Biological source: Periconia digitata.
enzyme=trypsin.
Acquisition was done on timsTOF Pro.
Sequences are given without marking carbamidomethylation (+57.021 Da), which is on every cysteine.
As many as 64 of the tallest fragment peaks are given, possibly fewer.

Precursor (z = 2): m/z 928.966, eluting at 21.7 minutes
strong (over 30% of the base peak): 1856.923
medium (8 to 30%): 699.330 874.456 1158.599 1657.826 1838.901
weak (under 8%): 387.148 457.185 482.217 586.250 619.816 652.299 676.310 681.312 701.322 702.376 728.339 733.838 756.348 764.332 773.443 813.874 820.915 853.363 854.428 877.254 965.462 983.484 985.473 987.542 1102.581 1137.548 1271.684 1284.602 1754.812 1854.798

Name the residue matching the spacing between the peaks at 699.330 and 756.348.
Subtraction gives 57.018, which matches the residue mass of glycine (G) (57.021).

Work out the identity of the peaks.
internal-QEE 387.148
b5 586.250
b6-H2O 681.312
b6 699.330
y6 702.376
b7 756.348
y15-NH3++ 820.915
b8-NH3 853.363
y8 874.456
b9-H2O 965.462
b9 983.484
y9 987.542
b11-H2O 1137.548
y11 1158.599
y12 1271.684
b12 1284.602
y15 1657.826
prec 1856.923

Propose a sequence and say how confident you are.
AQQEEIGNLTAEQAQVK
Estimated confidence: 99%

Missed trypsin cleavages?
Zero missed sites.

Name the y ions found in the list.
y6, y8, y9, y11, y12 and y15.

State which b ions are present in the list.
b5, b6, b7, b9 and b12.